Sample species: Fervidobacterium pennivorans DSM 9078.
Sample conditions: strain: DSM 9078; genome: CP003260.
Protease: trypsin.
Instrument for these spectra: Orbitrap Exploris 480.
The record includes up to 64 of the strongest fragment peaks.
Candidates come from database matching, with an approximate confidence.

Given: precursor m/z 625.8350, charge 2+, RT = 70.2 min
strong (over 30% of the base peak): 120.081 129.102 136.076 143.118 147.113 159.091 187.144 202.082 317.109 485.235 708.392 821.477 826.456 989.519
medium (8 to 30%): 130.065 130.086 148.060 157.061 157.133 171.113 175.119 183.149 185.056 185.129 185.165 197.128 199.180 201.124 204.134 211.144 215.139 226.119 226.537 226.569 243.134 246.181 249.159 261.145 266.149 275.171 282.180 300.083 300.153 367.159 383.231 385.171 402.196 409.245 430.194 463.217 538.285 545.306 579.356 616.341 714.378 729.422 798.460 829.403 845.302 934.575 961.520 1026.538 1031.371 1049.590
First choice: SNDILGIEYVK, firm
Modified residues: none
Formula: C56H91N13O19
Calculated mass: 1249.6554 Da
Mass error: +0.0 ppm
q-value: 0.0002
Protein match: tRNA(Met) cytidine acetate ligase (tmcAL, H9UEY4)
Precursor neutral mass: 1249.655 Da
Order not shown by the fragments: S1-N2, G6-I7
Assignments: 129.102 -> y1-18 | 130.086 -> y1-17 | 136.076 -> imm Y | 147.113 -> y1 | 185.056 -> b2-17 | 202.082 -> b2 | 246.181 -> y2 | 300.083 -> b3-17 | 300.153 -> int(GIE) | 317.109 -> b3 | 402.196 -> a4 | 409.245 -> y3 | 430.194 -> b4 | 463.217 -> int(GIEY) | 538.285 -> y4 | 708.392 -> y6 | 821.477 -> y7 | 1049.590 -> y9
Another precursor seems to contribute: HEGNYEDWLIAQAAAGK/3 at m/z 624.97, with 204.134 -> y2 | 275.171 -> y3 | 545.306 -> y6 | 616.341 -> y7 | 729.422 -> y8 | 845.302 -> b7